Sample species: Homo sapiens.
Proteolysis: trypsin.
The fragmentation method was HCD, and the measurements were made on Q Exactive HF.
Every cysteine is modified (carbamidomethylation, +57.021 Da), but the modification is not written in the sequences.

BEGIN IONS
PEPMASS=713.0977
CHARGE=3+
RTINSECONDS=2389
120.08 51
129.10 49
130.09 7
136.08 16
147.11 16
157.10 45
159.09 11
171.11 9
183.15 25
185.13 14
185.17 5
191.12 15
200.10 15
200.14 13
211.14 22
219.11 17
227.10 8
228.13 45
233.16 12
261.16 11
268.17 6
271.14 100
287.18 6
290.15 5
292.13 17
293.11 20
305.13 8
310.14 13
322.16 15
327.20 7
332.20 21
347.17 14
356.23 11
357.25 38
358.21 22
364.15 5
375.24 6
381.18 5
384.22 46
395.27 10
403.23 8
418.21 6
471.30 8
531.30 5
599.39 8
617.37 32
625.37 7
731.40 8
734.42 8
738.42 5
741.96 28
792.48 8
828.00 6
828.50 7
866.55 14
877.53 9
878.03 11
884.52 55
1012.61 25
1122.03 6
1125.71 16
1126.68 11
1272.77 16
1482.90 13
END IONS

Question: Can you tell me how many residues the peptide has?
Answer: Residues: 19.

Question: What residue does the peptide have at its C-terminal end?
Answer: Lysine, i.e. K.

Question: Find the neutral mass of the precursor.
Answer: Neutral mass = 3 × (m/z − 1.00728) = 2136.271 Da.

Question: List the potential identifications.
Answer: [Carbamyl]-LNLVATPLFLKPGIPYPIK - 0.90

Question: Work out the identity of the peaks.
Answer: b2 (271.14), y8 (884.52), immonium F (120.08), a1 (129.10), b3 (384.22), b1 (157.10), int NL (228.13), y3 (357.25), y5 (617.37), y13++ (741.96), int PL-CO (183.15), y9 (1012.61), int PLF (358.21), int PL (211.14), y11 (1272.77), y10 (1125.71), immonium Y (136.08), y1 (147.11), y13 (1482.90), int NL-CO (200.14), int LF-CO (233.16), a3 (356.23), int LF (261.16), y16++ iso1 (878.03), int VA (171.11), y16++ (877.53), b7-H2O (734.42), y14++ (792.48), int PLFL (471.30), y15++ iso1 (828.50), y1-NH3 (130.09), int NLV (327.20), int PGI (268.17), y15++ (828.00)

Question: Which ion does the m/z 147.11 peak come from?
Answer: The annotation at m/z 147.11 is y1, which stands for the last residue (K), charge 1+.

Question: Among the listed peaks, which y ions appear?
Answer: y1, y3, y5, y8, y9, y10, y11, y13, y14, y15 and y16.